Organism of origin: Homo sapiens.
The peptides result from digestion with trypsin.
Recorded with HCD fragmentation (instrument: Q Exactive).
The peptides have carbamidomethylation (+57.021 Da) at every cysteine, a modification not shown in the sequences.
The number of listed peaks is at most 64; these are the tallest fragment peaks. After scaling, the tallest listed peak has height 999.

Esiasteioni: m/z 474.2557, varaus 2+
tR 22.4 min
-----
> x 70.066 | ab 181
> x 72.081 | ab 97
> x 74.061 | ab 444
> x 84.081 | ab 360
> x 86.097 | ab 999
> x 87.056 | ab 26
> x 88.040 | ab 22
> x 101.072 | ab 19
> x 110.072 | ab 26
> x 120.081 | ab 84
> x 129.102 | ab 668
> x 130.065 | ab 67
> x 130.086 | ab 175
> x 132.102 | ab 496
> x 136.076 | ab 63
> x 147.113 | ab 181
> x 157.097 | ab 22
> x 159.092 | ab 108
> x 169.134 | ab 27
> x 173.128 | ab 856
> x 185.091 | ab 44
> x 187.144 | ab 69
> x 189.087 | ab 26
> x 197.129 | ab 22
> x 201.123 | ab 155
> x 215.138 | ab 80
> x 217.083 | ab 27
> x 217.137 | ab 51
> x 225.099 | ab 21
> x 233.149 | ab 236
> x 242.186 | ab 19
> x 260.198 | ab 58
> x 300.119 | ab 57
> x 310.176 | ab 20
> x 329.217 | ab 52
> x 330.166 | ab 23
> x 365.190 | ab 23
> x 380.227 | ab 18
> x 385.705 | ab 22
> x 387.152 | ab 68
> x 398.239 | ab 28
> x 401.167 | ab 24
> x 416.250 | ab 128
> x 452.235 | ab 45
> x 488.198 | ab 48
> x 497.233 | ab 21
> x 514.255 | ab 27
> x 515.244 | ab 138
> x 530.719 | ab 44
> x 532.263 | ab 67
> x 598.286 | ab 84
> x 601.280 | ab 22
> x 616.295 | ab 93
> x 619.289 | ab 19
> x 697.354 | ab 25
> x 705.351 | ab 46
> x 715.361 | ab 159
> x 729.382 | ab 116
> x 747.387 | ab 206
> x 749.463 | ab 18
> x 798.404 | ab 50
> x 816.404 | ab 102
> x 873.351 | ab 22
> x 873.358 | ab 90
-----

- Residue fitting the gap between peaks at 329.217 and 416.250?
  The match is serine (S): gap 87.033, residue mass 87.032.

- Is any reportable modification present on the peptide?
  No, none.

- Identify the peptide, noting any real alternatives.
  SLKSPSDTL (0.99)

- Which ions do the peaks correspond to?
  - 86.097: Imm-L/I
- 173.128: a2
- 132.102: y1
- 74.061: Imm-T
- 84.081: Imm-K-NH3
- 233.149: y2
- 747.387: y7
- 70.066: Imm-P
- 715.361: b7
- 201.123: b2
- 416.250: b4
- 729.382: y7-H2O
- 816.404: b8
- 215.138: y2-H2O
- 387.152: int SPSD
- 532.263: y5
- 300.119: int PSD
- 329.217: b3
- 798.404: b8-H2O
- 185.091: int SP
- 398.239: b4-H2O
- 514.255: y5-H2O
- 217.083: int DT
- 189.087: int DT-CO
- 697.354: b7-H2O
- 401.167: int PSDT
- 330.166: y3-H2O
- 365.190: y7-H2O++
- 601.280: y6-H2O
- 88.040: Imm-D
- 157.097: int SP-CO
- 619.289: y6
- 242.186: int LK

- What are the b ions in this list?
  b2, b3, b4, b7 and b8.

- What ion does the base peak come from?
  The m/z 86.097 peak is Imm-L/I, meaning the immonium ion of leucine or isoleucine.